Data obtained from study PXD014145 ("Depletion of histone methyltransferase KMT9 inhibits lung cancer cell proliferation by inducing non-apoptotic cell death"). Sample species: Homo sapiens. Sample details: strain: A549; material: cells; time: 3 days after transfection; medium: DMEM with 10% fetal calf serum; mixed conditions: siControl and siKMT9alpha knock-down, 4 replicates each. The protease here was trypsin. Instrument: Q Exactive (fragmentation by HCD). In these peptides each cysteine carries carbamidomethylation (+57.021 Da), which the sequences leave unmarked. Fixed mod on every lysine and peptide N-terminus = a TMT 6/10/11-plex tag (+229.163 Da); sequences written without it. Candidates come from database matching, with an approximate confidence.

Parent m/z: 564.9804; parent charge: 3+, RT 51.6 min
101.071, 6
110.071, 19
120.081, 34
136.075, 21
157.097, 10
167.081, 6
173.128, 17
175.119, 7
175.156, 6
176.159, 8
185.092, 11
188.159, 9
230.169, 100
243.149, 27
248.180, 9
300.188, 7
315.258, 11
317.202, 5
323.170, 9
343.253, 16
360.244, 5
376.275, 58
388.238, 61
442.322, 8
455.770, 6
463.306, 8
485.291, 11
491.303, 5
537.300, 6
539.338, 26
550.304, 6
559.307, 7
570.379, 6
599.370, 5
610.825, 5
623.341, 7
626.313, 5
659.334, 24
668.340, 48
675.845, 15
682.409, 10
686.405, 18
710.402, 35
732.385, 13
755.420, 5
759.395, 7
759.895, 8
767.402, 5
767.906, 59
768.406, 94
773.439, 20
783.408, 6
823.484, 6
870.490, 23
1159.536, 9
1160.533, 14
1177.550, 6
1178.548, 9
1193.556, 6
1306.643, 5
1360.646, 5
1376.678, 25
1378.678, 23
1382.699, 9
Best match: unidentified
Measured neutral mass: 1691.919 Da